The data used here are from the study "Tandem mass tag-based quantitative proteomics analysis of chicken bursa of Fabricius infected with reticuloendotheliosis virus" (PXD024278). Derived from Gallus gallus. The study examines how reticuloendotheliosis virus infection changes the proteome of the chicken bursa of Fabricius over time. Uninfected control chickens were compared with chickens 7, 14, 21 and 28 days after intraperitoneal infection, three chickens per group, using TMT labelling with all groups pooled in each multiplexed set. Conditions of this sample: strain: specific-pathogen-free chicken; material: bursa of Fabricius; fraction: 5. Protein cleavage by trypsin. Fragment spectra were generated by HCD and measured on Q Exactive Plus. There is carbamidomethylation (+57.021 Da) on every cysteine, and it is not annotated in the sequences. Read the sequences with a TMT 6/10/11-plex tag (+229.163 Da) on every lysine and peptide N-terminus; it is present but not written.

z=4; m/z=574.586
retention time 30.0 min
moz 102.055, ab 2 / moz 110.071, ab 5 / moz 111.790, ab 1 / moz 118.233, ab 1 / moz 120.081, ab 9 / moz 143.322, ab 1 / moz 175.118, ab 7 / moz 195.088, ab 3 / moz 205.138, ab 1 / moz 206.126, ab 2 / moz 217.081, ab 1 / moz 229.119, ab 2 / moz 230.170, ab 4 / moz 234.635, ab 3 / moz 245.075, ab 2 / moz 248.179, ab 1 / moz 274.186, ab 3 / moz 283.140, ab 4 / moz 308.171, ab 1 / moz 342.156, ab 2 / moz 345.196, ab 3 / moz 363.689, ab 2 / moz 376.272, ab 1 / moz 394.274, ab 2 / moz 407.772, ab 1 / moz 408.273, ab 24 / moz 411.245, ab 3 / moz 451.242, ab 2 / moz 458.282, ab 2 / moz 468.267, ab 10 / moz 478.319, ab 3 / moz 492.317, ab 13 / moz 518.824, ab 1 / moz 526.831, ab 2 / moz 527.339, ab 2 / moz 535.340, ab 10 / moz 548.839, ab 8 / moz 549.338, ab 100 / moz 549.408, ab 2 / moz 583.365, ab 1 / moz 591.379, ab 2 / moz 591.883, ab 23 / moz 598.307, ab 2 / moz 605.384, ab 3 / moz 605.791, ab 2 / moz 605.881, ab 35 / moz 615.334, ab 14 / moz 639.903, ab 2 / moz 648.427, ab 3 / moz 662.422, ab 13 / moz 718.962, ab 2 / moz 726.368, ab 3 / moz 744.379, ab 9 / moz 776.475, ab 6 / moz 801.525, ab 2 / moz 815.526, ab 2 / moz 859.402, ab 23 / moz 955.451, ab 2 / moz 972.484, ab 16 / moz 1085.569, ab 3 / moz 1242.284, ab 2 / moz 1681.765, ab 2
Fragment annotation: 549.338 = b6^2; 605.881 = b7^2; 408.273 = b3^2; 859.402 = y7; 972.484 = y8; 615.334 = y5; 662.422 = b8^2; 492.317 = b5^2; 468.267 = y4; 120.081 = imm F; 744.379 = y6; 175.118 = y1; 776.475 = b10^2; 110.071 = imm H; 230.170 = tag ion; 283.140 = internal PAN; 345.196 = b1; 726.368 = y6-H2O; 411.245 = y3; 1085.569 = y9; 195.088 = internal GH; 234.635 = y4^2; 274.186 = y2; 451.242 = y4-NH3; 363.689 = y6-H2O^2; 206.126 = y3^2; 342.156 = internal FGH; 102.055 = imm E; 718.962 = b9^2; 598.307 = y5-NH3; 955.451 = y8-NH3; 458.282 = b2; 245.075 = internal DE; 229.119 = internal LD; 217.081 = internal DE-CO; 308.171 = y5^2
Sequence: DLKPANILLDEFGHVR, 99%
Chemical formula: C99[13C]8H173N25[15N]2O28
Calculated monoisotopic mass: 2294.3152 Da
Matched intensity: 80%
Backbone bonds with an ion: 14 of 15
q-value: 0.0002
Residues whose order the peaks leave open: P4-A5